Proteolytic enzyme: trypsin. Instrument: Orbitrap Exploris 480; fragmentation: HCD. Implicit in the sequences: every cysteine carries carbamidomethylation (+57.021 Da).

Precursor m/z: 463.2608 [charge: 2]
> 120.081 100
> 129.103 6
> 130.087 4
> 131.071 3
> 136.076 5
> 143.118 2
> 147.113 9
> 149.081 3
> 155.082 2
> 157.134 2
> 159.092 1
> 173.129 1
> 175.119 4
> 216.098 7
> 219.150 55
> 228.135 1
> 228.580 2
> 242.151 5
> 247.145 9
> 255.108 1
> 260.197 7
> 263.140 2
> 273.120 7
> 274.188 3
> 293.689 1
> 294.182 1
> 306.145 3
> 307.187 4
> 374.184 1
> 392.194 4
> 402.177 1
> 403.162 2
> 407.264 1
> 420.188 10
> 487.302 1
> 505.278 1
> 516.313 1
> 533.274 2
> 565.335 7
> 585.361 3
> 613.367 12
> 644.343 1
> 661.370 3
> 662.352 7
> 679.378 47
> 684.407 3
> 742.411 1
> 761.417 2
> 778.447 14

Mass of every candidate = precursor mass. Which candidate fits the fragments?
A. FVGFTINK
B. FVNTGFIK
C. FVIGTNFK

(B)

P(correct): 99%
Peaks accounted for: 120.08 (imm F); 129.10 (y1-H2O); 130.09 (y1-NH3); 147.11 (y1); 216.10 (internal-NT); 219.15 (a2); 247.15 (b2); 255.11 (internal-NTG-H2O); 260.20 (y2); 273.12 (internal-NTG); 306.15 (internal-TGF); 407.26 (y3); 420.19 (internal-NTGF); 565.34 (y5); 661.37 (y6-H2O); 662.35 (y6-NH3); 679.38 (y6); 761.42 (y7-NH3); 778.45 (y7)